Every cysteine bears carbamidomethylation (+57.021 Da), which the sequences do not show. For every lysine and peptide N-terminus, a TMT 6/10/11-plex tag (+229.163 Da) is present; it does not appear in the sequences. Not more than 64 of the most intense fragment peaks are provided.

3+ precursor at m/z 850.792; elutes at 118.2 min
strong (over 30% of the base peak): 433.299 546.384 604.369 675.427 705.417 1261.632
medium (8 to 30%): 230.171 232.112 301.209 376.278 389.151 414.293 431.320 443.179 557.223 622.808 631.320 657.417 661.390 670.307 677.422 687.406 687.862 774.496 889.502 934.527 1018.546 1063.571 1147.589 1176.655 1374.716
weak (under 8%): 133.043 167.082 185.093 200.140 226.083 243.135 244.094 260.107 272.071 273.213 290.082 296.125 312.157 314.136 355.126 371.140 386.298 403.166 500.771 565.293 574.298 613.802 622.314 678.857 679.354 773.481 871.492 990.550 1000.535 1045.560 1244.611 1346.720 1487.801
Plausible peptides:
- ALW[Trp->Kynurenin]TPSEENLLECVELGK	0.90
Chemical formula: C107[13C]8H186N24[15N]2O36S | Monoisotopic mass: 2549.3453 Da | Matched intensity: 85% | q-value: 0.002 | Taxon: Desulfitobacterium hafniense | Order not shown by the fragments: P5-S6
Ions assigned:
y1	376.278
y2	433.299
y3	546.384
y4	675.427
y5	774.496
y6	934.527
y7	1063.571
y8	1176.655
b1	301.209
b2	414.293
b3	604.369
b4	705.417
b6	889.502
b7	1018.546
b8	1147.589
b9	1261.632
b10	1374.716
b11	1487.801
y4-H2O	657.417
y7-H2O	1045.560
b4-H2O	687.406
b6-H2O	871.492
b7-H2O	1000.535
b9-NH3	1244.611
a1	273.213
a2	386.298
a4	677.422
a7	990.550
a10	1346.720
internal PS-H2O	167.082
internal PS	185.093
internal EN-H2O	226.083
internal CV-CO	232.112
internal LE	243.135
internal EN	244.094
internal CV	260.107
internal EC-H2O	272.071
internal EC	290.082
internal PSE-H2O	296.125
internal PSE	314.136
internal ECV-H2O	371.140
internal ECV	389.151
internal LEC	403.166
internal PSEE	443.179
internal PSEEN	557.223
internal PSEENL	670.307
imm. C(cam)	133.043
cleaved tag	230.171

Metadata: The sample was sourced from Desulfitobacterium hafniense DCB-2. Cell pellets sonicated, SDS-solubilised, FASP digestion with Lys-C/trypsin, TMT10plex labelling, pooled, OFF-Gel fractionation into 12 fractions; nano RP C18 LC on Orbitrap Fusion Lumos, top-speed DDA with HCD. Conditions of this sample: strain: DCB-2; material: cells; extract: OFF-Gel peptide fraction; fraction: 01. enzyme=trypsin. Instrument: Orbitrap Fusion Lumos (fragmentation by HCD).